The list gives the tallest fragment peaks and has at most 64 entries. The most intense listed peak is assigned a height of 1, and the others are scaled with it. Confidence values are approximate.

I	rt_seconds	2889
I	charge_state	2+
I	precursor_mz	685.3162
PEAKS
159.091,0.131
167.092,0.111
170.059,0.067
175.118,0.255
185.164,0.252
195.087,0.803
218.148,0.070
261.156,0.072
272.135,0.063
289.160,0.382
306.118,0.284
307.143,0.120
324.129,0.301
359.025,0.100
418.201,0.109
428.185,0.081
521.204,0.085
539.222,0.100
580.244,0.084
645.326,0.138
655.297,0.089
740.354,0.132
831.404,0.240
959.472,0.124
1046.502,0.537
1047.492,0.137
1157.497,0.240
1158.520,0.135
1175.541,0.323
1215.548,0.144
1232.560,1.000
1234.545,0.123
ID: HGESQWNIENR (99%)
Formula: C57H84N20O20
Precursor mass error: +0.6 ppm
Cleavages seen: 9 of 10
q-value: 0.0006
Order taken from the database: N7-I8
Assignments: 159.091 -> immonium W, 167.092 -> a2, 175.118 -> y1, 195.087 -> b2, 272.135 -> y2-NH3, 289.160 -> y2, 306.118 -> b3-H2O, 324.129 -> b3, 418.201 -> y3, 521.204 -> b5-H2O, 539.222 -> b5, 645.326 -> y5, 831.404 -> y6, 959.472 -> y7, 1046.502 -> y8, 1158.520 -> y9-NH3, 1175.541 -> y9, 1215.548 -> y10-NH3, 1232.560 -> y10

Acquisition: Peptides were produced with trypsin as the protease. The mass spectrometer was Q Exactive.